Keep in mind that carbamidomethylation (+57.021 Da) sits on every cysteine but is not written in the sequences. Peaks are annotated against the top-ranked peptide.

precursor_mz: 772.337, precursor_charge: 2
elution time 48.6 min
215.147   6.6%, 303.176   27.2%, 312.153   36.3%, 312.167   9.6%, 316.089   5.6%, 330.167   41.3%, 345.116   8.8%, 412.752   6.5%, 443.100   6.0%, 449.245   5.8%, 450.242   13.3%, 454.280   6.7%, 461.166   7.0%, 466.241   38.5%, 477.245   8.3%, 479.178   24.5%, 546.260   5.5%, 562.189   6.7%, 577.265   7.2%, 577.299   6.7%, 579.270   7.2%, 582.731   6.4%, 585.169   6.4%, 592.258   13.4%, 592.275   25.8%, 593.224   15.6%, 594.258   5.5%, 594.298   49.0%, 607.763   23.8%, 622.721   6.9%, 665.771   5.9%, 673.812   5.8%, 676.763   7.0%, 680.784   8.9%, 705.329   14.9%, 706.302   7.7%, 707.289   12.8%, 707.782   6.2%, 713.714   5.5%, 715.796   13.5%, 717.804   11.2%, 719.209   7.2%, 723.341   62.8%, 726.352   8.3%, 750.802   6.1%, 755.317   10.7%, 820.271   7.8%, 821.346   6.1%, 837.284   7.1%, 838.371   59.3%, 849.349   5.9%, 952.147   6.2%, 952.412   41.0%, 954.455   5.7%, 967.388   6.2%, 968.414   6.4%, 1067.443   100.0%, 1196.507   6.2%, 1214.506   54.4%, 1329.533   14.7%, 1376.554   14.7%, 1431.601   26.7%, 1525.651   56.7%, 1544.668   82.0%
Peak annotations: 303.18 y2, 466.24 y3, 594.30 y4, 723.34 y5, 838.37 y6, 952.41 y7, 1067.44 y8, 1214.51 y9, 607.76 y9 2+, 1329.53 y10, 715.80 y11 2+, 330.17 b3, 592.26 b5, 706.30 b6, 821.35 b7, 577.27 y4-NH3, 705.33 y5-H2O, 1196.51 y9-H2O, 707.29 y11-NH3 2+, 312.15 b3-H2O, 479.18 internal-TDFD
Suggested sequence: LTDFDNDEQYQR
Estimated probability: 0.99
PTMs: none
Calculated mass: 1542.6587 Da
Measured neutral mass: 1542.659 Da
Residues whose order the peaks leave open: Q11-R12

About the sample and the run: The biological material was derived from Schizosaccharomyces pombe 927. Experimental condition: material: mitochondria; extract: anti-cMyc immunoprecipitate. Enzyme: trypsin. Acquired on timsTOF Pro.